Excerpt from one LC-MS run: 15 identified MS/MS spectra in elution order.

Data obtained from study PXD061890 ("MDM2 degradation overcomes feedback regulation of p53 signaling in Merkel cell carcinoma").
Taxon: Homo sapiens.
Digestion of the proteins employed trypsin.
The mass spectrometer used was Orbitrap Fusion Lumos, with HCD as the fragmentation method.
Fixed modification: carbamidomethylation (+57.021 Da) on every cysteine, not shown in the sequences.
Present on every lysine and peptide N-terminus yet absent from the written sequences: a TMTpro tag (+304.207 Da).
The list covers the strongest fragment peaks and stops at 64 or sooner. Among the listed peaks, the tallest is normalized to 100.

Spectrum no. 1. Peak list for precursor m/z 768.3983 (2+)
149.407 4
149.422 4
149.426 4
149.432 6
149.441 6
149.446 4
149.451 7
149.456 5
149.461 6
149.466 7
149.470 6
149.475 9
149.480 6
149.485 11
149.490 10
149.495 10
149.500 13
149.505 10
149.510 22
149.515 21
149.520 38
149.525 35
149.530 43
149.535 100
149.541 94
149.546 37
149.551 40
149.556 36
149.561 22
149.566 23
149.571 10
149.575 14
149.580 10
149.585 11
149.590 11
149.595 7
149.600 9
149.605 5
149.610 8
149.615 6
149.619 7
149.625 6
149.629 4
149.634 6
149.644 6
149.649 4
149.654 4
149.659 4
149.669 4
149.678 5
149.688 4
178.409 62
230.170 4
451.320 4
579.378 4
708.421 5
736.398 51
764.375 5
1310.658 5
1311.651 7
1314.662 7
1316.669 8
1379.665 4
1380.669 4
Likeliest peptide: M[+15.9949]SSSDEGAK (90%)
Molecular formula: C50[13C]14H108N12[15N]4O24S
Error: +1.7 ppm
Organism: Homo sapiens
Measured neutral mass: 1534.782 Da
Explained peaks: {"y1": 451.320, "y3": 579.378, "y4": 708.421, "p-CH4SO^2": 736.398, "b5-CH4SO": 764.375}

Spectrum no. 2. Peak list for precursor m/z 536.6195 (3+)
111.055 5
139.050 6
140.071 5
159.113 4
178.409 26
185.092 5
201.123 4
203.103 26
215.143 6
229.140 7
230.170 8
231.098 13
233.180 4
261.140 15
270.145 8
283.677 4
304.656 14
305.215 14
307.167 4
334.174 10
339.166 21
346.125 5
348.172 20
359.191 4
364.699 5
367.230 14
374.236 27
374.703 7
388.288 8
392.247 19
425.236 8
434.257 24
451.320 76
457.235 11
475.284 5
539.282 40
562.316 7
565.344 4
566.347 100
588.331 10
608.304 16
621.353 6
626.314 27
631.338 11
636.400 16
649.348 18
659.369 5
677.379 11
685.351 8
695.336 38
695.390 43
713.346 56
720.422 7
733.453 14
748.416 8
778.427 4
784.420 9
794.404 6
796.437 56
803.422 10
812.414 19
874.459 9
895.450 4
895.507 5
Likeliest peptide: SM[+15.9949]SSVTEDK (99%)
Molecular formula: C54[13C]14H116N12[15N]4O25S
Error: -0.2 ppm
Organism: Homo sapiens
Measured neutral mass: 1606.837 Da
Explained peaks: {"internal VT": 201.123, "internal TE-CO": 203.103, "internal TE": 231.098, "y2^2": 283.677, "tag ion": 305.215, "internal TED": 346.125, "b1": 392.247, "y1": 451.320, "b2-CH4SO": 475.284, "b2": 539.282, "b3-CH4SO": 562.316, "y2": 566.347, "b3-H2O": 608.304, "b3": 626.314, "b4-CH4SO": 649.348, "y3-H2O": 677.379, "a4": 685.351, "b4-H2O": 695.336, "y3": 695.390, "b4": 713.346, "b5-CH4SO": 748.416, "y4-H2O": 778.427, "a5": 784.420, "b5-H2O": 794.404, "y4": 796.437, "b5": 812.414, "b6-H2O": 895.450, "y5": 895.507}
Likely interfering peptide: EPGASGAPGQK, 3+, precursor 536.31. Ions: b3 588.331, y3 636.400, b4 659.369, y4 733.453, b6 803.422, b7 874.459

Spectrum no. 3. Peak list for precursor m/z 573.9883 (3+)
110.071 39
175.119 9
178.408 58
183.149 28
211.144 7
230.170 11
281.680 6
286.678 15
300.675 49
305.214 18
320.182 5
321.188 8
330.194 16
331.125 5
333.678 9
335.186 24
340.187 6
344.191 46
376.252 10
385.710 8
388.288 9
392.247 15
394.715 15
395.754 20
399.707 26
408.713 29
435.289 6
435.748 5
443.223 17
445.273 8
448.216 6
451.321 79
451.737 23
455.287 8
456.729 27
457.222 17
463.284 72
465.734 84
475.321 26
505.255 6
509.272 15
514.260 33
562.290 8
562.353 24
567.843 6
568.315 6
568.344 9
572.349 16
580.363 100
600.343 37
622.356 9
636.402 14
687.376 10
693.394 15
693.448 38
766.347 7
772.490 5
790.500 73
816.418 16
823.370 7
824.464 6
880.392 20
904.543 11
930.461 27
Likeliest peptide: SAHSENPLEK (99%)
Molecular formula: C62[13C]14H124N16[15N]4O24
Error: -1.0 ppm
Organism: Homo sapiens
Measured neutral mass: 1718.943 Da
Explained peaks: {"immonium H": 110.071, "internal PL-CO": 183.149, "internal PL": 211.144, "y2-H2O^2": 281.680, "b3^2": 300.675, "tag ion": 305.214, "internal SEN": 331.125, "b4-H2O^2": 335.186, "internal PLE": 340.187, "b4^2": 344.191, "b1": 392.247, "y4^2": 395.754, "b5-H2O^2": 399.707, "b5^2": 408.713, "a2": 435.289, "b2-H2O": 445.273, "y1": 451.321, "b6-H2O^2": 456.729, "b6-NH3^2": 457.222, "b2": 463.284, "b6^2": 465.734, "b7-H2O^2": 505.255, "b7^2": 514.260, "b8-NH3^2": 562.290, "y2-H2O": 562.353, "p-NH3^3": 568.315, "a3": 572.349, "y2": 580.363, "b3": 600.343, "b4": 687.376, "y3": 693.448, "y4-H2O": 772.490, "y4": 790.500, "b5": 816.418, "y5": 904.543, "b6": 930.461}

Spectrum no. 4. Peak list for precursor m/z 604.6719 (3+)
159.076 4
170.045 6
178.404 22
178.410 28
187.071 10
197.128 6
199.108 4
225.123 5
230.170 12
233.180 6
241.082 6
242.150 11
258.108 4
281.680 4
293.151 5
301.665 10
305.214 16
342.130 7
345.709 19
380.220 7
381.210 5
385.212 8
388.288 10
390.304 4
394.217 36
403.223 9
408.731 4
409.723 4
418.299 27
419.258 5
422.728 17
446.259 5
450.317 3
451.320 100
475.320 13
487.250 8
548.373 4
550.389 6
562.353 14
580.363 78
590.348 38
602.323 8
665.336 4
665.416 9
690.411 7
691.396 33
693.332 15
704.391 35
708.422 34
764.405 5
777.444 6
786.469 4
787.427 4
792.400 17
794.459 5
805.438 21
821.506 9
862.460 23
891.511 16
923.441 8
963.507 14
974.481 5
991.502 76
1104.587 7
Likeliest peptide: LGDNTGELQEK (99%)
Molecular formula: C65[13C]14H132N16[15N]4O27
Error: +0.9 ppm
Organism: Homo sapiens
Measured neutral mass: 1810.994 Da
Explained peaks: {"internal TG": 159.076, "internal GE": 187.071, "internal LQ": 242.150, "internal QE": 258.108, "y2-H2O^2": 281.680, "tag ion": 305.214, "y3-H2O^2": 345.709, "a1": 390.304, "b1": 418.299, "y1": 451.320, "b2": 475.320, "a3": 562.353, "y2": 580.363, "b3": 590.348, "y3-H2O": 690.411, "y3-NH3": 691.396, "b4": 704.391, "y3": 708.422, "a5": 777.444, "b5-H2O": 787.427, "b5": 805.438, "y4": 821.506, "b6": 862.460, "a7": 963.507, "b7-NH3": 974.481, "b7": 991.502, "b8": 1104.587}

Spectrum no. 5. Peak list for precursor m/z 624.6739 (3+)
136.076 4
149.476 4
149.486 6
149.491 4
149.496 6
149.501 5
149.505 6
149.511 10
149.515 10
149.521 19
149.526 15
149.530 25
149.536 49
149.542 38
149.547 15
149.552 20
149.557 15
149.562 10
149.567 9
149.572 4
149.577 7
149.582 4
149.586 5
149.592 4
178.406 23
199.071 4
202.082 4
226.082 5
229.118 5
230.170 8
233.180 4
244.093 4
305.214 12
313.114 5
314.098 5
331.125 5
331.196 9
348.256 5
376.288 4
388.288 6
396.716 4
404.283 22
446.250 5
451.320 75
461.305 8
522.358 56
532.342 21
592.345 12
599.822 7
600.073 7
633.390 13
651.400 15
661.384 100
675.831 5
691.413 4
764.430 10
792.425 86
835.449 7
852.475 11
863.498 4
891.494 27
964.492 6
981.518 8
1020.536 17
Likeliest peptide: VQEMVESNEAK (99%)
Molecular formula: C67[13C]14H136N16[15N]4O27S
Error: +2.3 ppm
Organism: Homo sapiens
Measured neutral mass: 1871.000 Da
Explained peaks: {"internal SN": 202.082, "internal NE-H2O": 226.082, "internal VE": 229.118, "internal NE": 244.093, "tag ion": 305.214, "internal ESN-H2O": 313.114, "internal ESN": 331.125, "a1": 376.288, "b1": 404.283, "y1": 451.320, "y2": 522.358, "b2": 532.342, "a3": 633.390, "y3": 651.400, "b3": 661.384, "a4": 764.430, "b4": 792.425, "y5-NH3": 835.449, "y5": 852.475, "a5": 863.498, "b5": 891.494, "y6-NH3": 964.492, "y6": 981.518, "b6": 1020.536}

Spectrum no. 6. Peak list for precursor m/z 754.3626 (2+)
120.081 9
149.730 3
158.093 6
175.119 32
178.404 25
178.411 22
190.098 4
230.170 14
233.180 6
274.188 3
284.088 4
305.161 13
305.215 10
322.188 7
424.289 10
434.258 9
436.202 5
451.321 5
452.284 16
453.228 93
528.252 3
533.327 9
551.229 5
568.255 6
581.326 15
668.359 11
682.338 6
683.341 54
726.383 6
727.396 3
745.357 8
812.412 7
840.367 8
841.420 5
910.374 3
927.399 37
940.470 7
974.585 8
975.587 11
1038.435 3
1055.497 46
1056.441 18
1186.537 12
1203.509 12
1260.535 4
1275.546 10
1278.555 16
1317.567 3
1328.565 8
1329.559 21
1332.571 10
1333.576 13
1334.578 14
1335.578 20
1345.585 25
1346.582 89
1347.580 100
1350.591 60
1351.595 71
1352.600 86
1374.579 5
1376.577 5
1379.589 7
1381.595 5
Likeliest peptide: FESSGQDMFR (99%)
Molecular formula: C59[13C]7H99N15[15N]2O21S
Error: +0.6 ppm
Organism: Homo sapiens
Measured neutral mass: 1506.711 Da
Explained peaks: {"immonium F": 120.081, "y1-NH3": 158.093, "y1": 175.119, "y2-NH3": 305.161, "tag ion": 305.215, "y2": 322.188, "a1": 424.289, "y3-NH3": 436.202, "b1": 452.284, "y3": 453.228, "y4-NH3": 551.229, "y4": 568.255, "b2": 581.326, "b3": 668.359, "p-H2O^2": 745.357, "b5": 812.412, "y7": 840.367, "y8-NH3": 910.374, "y8": 927.399, "b6": 940.470, "y9-H2O": 1038.435, "b7": 1055.497, "y9": 1056.441, "b8": 1186.537}

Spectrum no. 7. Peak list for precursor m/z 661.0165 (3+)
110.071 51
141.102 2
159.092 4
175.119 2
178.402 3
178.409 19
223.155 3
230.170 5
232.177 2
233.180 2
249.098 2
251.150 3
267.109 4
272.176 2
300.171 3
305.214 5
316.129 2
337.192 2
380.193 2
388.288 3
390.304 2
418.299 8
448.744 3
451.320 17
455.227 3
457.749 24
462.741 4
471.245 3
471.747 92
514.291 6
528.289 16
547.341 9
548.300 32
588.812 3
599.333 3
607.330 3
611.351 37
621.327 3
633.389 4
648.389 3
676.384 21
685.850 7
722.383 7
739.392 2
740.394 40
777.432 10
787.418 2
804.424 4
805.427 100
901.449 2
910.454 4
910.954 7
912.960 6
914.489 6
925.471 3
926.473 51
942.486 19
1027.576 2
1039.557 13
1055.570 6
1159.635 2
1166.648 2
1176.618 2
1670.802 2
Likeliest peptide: IEEEHLWECK (99%)
Molecular formula: C76[13C]14H139N17[15N]4O26S
Error: +0.2 ppm
Organism: Homo sapiens
Measured neutral mass: 1980.028 Da
Explained peaks: {"immonium H": 110.071, "immonium W": 159.092, "internal HL-CO": 223.155, "internal EH-H2O": 249.098, "internal HL": 251.150, "internal EH": 267.109, "internal LW-CO": 272.176, "internal LW": 300.171, "tag ion": 305.214, "internal WE": 316.129, "internal EHL": 380.193, "a1": 390.304, "b1": 418.299, "y1": 451.320, "y4-NH3^2": 455.227, "b5-H2O^2": 462.741, "b5^2": 471.747, "b6^2": 528.289, "b2": 547.341, "y6^2": 588.812, "y2": 611.351, "b7^2": 621.327, "a3": 648.389, "b3": 676.384, "b8^2": 685.850, "y3-H2O": 722.383, "y3": 740.394, "a4": 777.432, "b4-H2O": 787.418, "b4": 805.427, "a5": 914.489, "y4": 926.473, "b5": 942.486, "a6": 1027.576, "y5": 1039.557, "b6": 1055.570, "y6": 1176.618}

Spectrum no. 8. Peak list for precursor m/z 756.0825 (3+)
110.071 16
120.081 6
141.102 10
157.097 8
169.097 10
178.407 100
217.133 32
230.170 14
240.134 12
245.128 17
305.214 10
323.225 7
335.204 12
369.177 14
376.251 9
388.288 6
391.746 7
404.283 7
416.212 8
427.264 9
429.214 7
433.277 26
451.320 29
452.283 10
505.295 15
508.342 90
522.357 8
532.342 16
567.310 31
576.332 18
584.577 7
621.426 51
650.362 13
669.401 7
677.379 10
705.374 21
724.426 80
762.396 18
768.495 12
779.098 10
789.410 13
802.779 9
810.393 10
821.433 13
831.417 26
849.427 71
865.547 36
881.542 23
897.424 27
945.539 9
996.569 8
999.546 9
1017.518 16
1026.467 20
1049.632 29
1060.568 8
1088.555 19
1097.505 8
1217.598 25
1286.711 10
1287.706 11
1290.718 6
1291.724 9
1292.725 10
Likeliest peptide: AEAEGSPAAEPSPFLGK (99%)
Molecular formula: C89[13C]14H162N20[15N]4O32
Error: +5.2 ppm
Organism: Homo sapiens
Measured neutral mass: 2265.226 Da
Explained peaks: {"immonium F": 120.081, "internal PA-CO": 141.102, "internal PA": 169.097, "internal PF-CO": 217.133, "internal PAA": 240.134, "internal PF": 245.128, "tag ion": 305.214, "internal PAAE": 369.177, "b1": 376.251, "internal PSPF": 429.214, "y5^2": 433.277, "y1": 451.320, "b2": 505.295, "y2": 508.342, "b3": 576.332, "y3": 621.426, "a4": 677.379, "b4": 705.374, "b5": 762.396, "y4": 768.495, "a6": 821.433, "b6-H2O": 831.417, "b6": 849.427, "y5": 865.547, "b8": 1017.518, "y7": 1049.632, "b9": 1088.555, "b10": 1217.598}

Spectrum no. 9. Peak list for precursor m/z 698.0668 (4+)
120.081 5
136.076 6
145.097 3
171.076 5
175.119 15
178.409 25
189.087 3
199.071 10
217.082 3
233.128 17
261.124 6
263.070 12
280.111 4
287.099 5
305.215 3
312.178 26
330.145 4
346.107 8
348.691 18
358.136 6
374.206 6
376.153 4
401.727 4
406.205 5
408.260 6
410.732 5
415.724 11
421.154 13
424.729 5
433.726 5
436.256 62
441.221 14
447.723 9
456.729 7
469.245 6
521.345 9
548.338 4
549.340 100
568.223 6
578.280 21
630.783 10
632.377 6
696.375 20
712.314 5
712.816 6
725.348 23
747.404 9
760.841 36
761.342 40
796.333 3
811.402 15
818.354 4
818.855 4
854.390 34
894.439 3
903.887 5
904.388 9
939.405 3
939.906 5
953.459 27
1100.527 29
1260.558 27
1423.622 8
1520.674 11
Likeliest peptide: MIM[+15.9949]DTAGNDPYCFVEFHEHR (99%)
Molecular formula: C115[13C]7H178N30[15N]2O37S3
Error: +0.5 ppm
Organism: Homo sapiens
Measured neutral mass: 2788.238 Da
Explained peaks: {"immonium F": 120.081, "immonium Y": 136.076, "y1": 175.119, "internal DT-CO": 189.087, "internal DT-H2O": 199.071, "internal DT": 217.082, "internal PY-CO": 233.128, "internal PY": 261.124, "internal M[+15.9949]D": 263.070, "internal GND": 287.099, "tag ion": 305.215, "y2": 312.178, "internal AGND": 358.136, "internal IM[+15.9949]D": 376.153, "a1": 408.260, "internal PYC": 421.154, "b1": 436.256, "y3": 441.221, "a2": 521.345, "b2": 549.340, "internal PYCF": 568.223, "y4": 578.280, "y9^2": 630.783, "b3-CH4SO": 632.377, "b3": 696.375, "y10^2": 712.314, "y10^2 M+1": 712.816, "y5": 725.348, "b4-CH4SO": 747.404, "y11^2": 760.841, "y11^2 M+1": 761.342, "internal PYCFVE": 796.333, "b4": 811.402, "y12^2": 818.354, "y12^2 M+1": 818.855, "y6": 854.390, "b5-H2O": 894.439, "y14^2": 903.887, "y14^2 M+1": 904.388, "y15^2": 939.405, "y15^2 M+1": 939.906, "y7": 953.459, "y8": 1100.527, "y9": 1260.558, "y10": 1423.622, "y11": 1520.674}

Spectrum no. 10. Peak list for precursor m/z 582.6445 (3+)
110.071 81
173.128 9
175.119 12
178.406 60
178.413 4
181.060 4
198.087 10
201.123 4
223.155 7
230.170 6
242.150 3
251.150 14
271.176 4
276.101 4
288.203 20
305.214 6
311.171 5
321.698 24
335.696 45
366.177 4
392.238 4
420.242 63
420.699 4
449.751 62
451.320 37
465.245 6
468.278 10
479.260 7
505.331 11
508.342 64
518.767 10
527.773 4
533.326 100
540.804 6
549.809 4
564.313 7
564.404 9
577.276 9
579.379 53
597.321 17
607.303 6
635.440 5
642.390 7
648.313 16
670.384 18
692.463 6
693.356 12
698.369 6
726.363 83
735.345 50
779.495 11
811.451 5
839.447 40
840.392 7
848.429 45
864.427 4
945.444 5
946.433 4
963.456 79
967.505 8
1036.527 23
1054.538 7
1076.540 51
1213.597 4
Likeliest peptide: DLHLDLSACELR (99%)
Molecular formula: C68[13C]7H125N19[15N]2O24S
Error: +0.8 ppm
Organism: Homo sapiens
Measured neutral mass: 1744.912 Da
Explained peaks: {"immonium H": 110.071, "internal LS-CO": 173.128, "y1": 175.119, "internal LS": 201.123, "internal LH-CO": 223.155, "internal LH": 251.150, "y2-NH3": 271.176, "y2": 288.203, "tag ion": 305.214, "b3^2": 335.696, "internal HLD": 366.177, "b4^2": 392.238, "b1": 420.242, "b5^2": 449.751, "internal LHLD": 479.260, "a2": 505.331, "b2": 533.326, "b7-H2O^2": 540.804, "b7^2": 549.809, "y4": 577.276, "y10^2": 607.303, "a3": 642.390, "y5": 648.313, "b3": 670.384, "y6": 735.345, "y7": 848.429, "y8-H2O": 945.444, "y8-NH3": 946.433, "y8": 963.456, "y9": 1076.540, "y10": 1213.597}

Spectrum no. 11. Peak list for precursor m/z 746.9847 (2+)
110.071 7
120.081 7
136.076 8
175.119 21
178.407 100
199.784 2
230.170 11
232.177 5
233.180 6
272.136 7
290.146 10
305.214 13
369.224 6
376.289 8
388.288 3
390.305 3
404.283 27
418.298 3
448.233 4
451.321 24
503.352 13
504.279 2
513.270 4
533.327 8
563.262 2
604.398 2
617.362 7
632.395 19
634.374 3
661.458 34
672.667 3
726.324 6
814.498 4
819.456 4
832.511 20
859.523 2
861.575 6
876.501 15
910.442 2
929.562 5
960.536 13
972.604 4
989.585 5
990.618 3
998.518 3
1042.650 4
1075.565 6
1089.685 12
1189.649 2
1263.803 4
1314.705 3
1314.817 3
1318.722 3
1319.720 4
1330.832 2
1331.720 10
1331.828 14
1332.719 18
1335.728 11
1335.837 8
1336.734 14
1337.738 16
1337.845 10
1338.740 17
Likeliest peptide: VVELSPLK (99%)
Molecular formula: C57[13C]14H123N11[15N]4O18
Error: +1.8 ppm
Organism: Homo sapiens
Measured neutral mass: 1491.955 Da
Explained peaks: {"tag ion": 305.214, "a1": 376.289, "b1": 404.283, "y1": 451.321, "b2": 503.352, "a3": 604.398, "b3": 632.395, "y3": 661.458, "b5-H2O": 814.498, "b5": 832.511, "y5": 861.575, "b6": 929.562, "y6-H2O": 972.604, "y6": 990.618, "b7": 1042.650, "y7": 1089.685}
Likely interfering peptide: IDTIEIITDR, 2+, precursor 746.93. Ions: y1 175.119, y2 290.146, y4 504.279, b2 533.327, y5 617.362, b3 634.374, b5 876.501, y8 960.536, b6 989.585, y9 1075.565

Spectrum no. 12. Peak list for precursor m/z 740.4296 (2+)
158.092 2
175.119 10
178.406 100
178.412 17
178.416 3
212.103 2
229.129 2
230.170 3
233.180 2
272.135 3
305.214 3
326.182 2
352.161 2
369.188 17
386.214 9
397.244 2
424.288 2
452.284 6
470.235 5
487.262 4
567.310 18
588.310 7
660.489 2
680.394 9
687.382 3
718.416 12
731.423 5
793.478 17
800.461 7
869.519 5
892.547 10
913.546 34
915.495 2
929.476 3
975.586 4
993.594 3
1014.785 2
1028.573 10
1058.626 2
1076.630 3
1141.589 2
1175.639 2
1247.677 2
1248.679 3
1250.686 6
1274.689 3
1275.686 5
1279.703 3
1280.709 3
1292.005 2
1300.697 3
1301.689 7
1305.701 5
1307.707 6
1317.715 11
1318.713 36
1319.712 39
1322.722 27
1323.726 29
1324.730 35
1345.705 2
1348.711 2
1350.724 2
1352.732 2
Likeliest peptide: FDILVTTPNR (99%)
Molecular formula: C61[13C]7H111N15[15N]2O19
Error: +1.9 ppm
Organism: Homo sapiens
Measured neutral mass: 1478.845 Da
Explained peaks: {"y1-NH3": 158.092, "y1": 175.119, "y2-NH3": 272.135, "tag ion": 305.214, "y3-NH3": 369.188, "y3": 386.214, "a1": 424.288, "b1": 452.284, "y4-NH3": 470.235, "y4": 487.262, "b2": 567.310, "y5": 588.310, "b3": 680.394, "y6": 687.382, "p-H2O^2": 731.423, "b4": 793.478, "y7": 800.461, "b5": 892.547, "y8": 913.546, "b6-H2O": 975.586, "b6": 993.594, "y9": 1028.573, "b7-H2O": 1076.630}

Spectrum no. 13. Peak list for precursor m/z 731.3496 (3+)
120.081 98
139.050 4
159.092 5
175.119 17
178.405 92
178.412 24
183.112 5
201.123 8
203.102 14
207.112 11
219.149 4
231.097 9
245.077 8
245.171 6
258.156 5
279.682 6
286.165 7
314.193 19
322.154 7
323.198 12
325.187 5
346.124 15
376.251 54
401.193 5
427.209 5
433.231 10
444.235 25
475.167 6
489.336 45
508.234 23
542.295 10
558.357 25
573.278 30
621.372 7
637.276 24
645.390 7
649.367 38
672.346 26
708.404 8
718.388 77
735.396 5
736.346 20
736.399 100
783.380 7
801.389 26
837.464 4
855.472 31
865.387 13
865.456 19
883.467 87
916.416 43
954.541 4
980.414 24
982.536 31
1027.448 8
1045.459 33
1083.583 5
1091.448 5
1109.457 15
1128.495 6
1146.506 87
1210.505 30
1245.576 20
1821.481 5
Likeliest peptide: ALCSFVTEDEVEWM[+15.9949]R (99%)
Molecular formula: C89[13C]7H147N21[15N]2O31S2
Error: +0.9 ppm
Organism: Homo sapiens
Measured neutral mass: 2191.027 Da
Explained peaks: {"immonium F": 120.081, "immonium W": 159.092, "y1": 175.119, "internal VT-H2O": 183.112, "internal VT": 201.123, "internal TE-CO": 203.102, "internal TE": 231.097, "internal ED": 245.077, "y2-CH4SO": 258.156, "y2": 322.154, "internal TED": 346.124, "b1": 376.251, "y3-CH4SO": 444.235, "internal TEDE": 475.167, "b2": 489.336, "y3": 508.234, "y4-CH4SO": 573.278, "a3": 621.372, "y4": 637.276, "b3": 649.367, "y5-CH4SO": 672.346, "a4": 708.404, "b4-H2O": 718.388, "y5": 736.346, "b4": 736.399, "y6-CH4SO": 801.389, "a5": 855.472, "y6": 865.387, "b5-H2O": 865.456, "b5": 883.467, "y7-CH4SO": 916.416, "a6": 954.541, "y7": 980.414, "b6": 982.536, "y8-CH4SO": 1045.459, "b7": 1083.583, "y8-H2O": 1091.448, "y8": 1109.457, "y9-CH4SO": 1146.506, "y9": 1210.505, "y10-CH4SO": 1245.576}

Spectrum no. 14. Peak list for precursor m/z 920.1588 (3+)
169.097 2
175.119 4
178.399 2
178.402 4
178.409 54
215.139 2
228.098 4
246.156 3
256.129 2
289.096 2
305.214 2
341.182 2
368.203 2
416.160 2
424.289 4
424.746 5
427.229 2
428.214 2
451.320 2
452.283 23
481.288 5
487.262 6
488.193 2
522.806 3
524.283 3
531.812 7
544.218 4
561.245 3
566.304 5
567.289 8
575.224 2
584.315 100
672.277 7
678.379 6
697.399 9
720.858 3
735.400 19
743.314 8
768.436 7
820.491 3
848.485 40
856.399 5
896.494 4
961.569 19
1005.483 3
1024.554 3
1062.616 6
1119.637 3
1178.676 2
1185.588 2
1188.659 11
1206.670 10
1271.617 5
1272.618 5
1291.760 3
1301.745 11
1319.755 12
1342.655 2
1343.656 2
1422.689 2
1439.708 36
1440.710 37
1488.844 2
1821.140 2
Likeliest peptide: FPEGLITGSLPASCQQALPPGSAR (99%)
Molecular formula: C115[13C]7H197N31[15N]2O37S
Error: +3.7 ppm
Organism: Homo sapiens
Measured neutral mass: 2757.455 Da
Explained peaks: {"internal PA": 169.097, "y1": 175.119, "internal IT": 215.139, "y2": 246.156, "internal PAS": 256.129, "internal CQ": 289.096, "tag ion": 305.214, "internal PASC": 416.160, "a1": 424.289, "b1": 452.283, "y5": 487.262, "internal CQQA": 488.193, "internal PASCQ": 544.218, "y6-H2O": 566.304, "y6-NH3": 567.289, "y6": 584.315, "internal PASCQQ": 672.277, "b3": 678.379, "y7": 697.399, "b4": 735.400, "y8": 768.436, "a5": 820.491, "b5": 848.485, "y9": 896.494, "b6": 961.569, "y10": 1024.554, "b7": 1062.616, "b8": 1119.637, "a9": 1178.676, "b9-H2O": 1188.659, "b9": 1206.670, "y12": 1271.617, "y12 M+1": 1272.618, "a10": 1291.760, "b10-H2O": 1301.745, "b10": 1319.755, "y13": 1342.655, "y13 M+1": 1343.656, "y14-NH3": 1422.689, "y14": 1439.708, "y14 M+1": 1440.710}

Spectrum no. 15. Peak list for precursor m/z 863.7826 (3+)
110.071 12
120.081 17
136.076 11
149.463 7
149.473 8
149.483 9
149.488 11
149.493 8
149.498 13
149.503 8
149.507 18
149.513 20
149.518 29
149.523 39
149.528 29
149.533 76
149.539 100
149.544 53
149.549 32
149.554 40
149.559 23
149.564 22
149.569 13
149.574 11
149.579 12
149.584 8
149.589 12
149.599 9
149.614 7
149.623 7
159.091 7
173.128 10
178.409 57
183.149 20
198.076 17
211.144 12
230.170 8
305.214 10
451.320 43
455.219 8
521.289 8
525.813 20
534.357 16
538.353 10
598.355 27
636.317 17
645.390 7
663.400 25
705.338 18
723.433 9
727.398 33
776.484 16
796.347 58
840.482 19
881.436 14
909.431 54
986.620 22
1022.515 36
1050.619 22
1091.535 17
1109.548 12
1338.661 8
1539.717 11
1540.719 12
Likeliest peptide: SEDCILSLDSDPLLEM[+15.9949]K (99%)
Molecular formula: C98[13C]14H187N21[15N]4O39S2
Error: +1.9 ppm
Organism: Homo sapiens
Measured neutral mass: 2588.326 Da
Explained peaks: {"tag ion": 305.214, "y1": 451.320, "b2": 521.289, "y6^2": 525.813, "y2-CH4SO": 534.357, "y2": 598.355, "b3": 636.317, "y3-CH4SO": 663.400, "y3": 727.398, "y4-CH4SO": 776.484, "b4": 796.347, "y4": 840.482, "a5": 881.436, "b5": 909.431, "y6-CH4SO": 986.620, "b6": 1022.515, "y6": 1050.619, "b7-H2O": 1091.535, "b7": 1109.548, "b11": 1539.717, "b11 M+1": 1540.719}